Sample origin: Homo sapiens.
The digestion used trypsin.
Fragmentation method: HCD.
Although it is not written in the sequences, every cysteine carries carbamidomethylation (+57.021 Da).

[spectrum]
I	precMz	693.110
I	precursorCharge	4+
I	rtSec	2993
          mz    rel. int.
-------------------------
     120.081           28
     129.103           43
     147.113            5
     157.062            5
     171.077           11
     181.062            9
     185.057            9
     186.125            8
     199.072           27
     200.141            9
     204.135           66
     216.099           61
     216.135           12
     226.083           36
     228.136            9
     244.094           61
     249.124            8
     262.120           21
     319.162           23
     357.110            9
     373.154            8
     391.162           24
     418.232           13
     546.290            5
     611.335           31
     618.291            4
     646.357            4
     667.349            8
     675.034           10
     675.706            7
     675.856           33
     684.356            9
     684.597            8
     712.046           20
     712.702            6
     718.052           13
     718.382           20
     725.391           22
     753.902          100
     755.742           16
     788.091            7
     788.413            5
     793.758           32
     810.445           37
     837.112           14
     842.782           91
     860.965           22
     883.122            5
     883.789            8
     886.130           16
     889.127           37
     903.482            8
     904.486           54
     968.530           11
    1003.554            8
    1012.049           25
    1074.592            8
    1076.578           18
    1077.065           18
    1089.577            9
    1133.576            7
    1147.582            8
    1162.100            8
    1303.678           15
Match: NEFNLESKSTIGVEFATRSIQVDGK (prob. 99%)
Intensity explained: 77% | Bonds covered: 20 of 24
Identified fragments: immonium F (120.081), y_1-H2O (129.103), y_1 (147.113), y_2-H2O (186.125), internal NL-CO (200.141), y_2 (204.135), a_2 (216.099), internal SK (216.135), b_2-H2O (226.083), internal NL (228.136), b_2 (244.094), internal FN (262.120), y_3 (319.162), b_3-H2O (373.154), b_3 (391.162), y_4 (418.232), y_5 (546.290), y_11++ (611.335), b_5 (618.291), y_12-NH3++ (667.349), y_19+++ (675.034), y_12++ (675.856), y_20+++ (718.052), y_20+++ isotope (718.382), y_13++ (725.391), y_14++ (753.902), y_21+++ (755.742), y_22+++ (793.758), y_15++ (810.445), y_23+++ (842.782), y_16++ (860.965), y_17++ (904.486), y_18++ (968.530), y_9 (1003.554), y_19++ (1012.049), y_10 (1074.592), y_20++ (1076.578)